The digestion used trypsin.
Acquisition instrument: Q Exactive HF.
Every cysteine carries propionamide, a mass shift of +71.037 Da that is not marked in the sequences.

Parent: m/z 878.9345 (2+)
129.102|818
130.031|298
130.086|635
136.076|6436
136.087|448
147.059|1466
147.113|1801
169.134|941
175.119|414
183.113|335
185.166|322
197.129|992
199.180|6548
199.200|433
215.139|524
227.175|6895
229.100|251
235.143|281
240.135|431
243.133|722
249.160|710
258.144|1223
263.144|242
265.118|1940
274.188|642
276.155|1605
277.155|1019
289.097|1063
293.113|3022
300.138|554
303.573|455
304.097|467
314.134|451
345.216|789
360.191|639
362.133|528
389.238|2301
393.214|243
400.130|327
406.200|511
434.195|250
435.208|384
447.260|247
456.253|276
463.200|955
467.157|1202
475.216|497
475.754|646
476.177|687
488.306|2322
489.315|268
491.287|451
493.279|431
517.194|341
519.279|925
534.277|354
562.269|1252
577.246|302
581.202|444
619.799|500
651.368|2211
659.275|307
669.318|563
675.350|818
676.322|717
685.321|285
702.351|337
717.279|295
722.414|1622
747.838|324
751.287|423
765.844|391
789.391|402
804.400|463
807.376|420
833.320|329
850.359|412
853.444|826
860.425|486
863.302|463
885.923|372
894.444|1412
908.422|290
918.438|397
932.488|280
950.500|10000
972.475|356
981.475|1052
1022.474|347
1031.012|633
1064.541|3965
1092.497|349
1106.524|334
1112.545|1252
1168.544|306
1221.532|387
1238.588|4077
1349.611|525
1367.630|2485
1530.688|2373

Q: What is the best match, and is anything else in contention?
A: LLYECNPMAYVIEK (high, 99%)

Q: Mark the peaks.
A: y8 at 950.500, b2 at 227.175, a2 at 199.180, immonium Y at 136.076, y10 at 1238.588, y9 at 1064.541, YE internal at 293.113, y11 at 1367.630, y12 at 1530.688, y4 at 488.306, y3 at 389.238, y5 at 651.368, YE-CO internal at 265.118, y1 at 147.113, y6 at 722.414, y2 at 276.155, PMAYV internal at 562.269, y2-H2O at 258.144, YEC internal at 467.157, CN internal at 289.097, LY internal at 277.155, PMAY internal at 463.200, b4 at 519.279, y7 at 853.444, y1-H2O at 129.102, PMAYVI internal at 675.350, IE internal at 243.133, LY-CO internal at 249.160, y8++ at 475.754, y1-NH3 at 130.086, PMA internal at 300.138, y11-H2O at 1349.611, IE-CO internal at 215.139, y10++ at 619.799, EC internal at 304.097, a4 at 491.287, YECN internal at 581.202, b6 at 807.376, y12++ at 765.844, y8-H2O at 932.488, PM internal at 229.100, AYVI internal at 447.260